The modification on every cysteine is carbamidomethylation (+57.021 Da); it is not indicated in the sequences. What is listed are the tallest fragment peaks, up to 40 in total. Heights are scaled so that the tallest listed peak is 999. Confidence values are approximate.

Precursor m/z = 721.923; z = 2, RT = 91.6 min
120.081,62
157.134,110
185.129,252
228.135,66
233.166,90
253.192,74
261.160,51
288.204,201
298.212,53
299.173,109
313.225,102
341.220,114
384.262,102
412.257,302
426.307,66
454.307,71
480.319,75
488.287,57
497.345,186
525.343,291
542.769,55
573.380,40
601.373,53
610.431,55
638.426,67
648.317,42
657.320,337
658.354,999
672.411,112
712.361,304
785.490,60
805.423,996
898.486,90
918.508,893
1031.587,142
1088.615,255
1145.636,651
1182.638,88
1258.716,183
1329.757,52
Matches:
1) IALGGLLFPASDLR (very high, 99%)
Monoisotopic mass: 1441.8293 Da
Share of listed intensity explained: 80%
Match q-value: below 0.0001
Stretches of unproven order: P9-D12, L13-R14
Labelled peaks: 658.354 (y6), 805.423 (y7), 918.508 (y8), 1145.636 (y11), 412.257 (b5), 525.343 (b6), 1088.615 (y10), 185.129 (b2), 288.204 (y2), 497.345 (a6), 1258.716 (y12), 1031.587 (y9), 341.220 (internal LGGL), 157.134 (a2), 299.173 (internal ALGG), 384.262 (a5), 233.166 (internal LF-CO), 638.426 (b7), 228.135 (internal LGG), 120.081 (imm. F), 785.490 (b8), 610.431 (a7), 298.212 (b3), 1329.757 (y13), 261.160 (internal LF)

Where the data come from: The peptides come from proteins digested with trypsin. Spectra were recorded on Orbitrap Fusion Lumos using HCD fragmentation.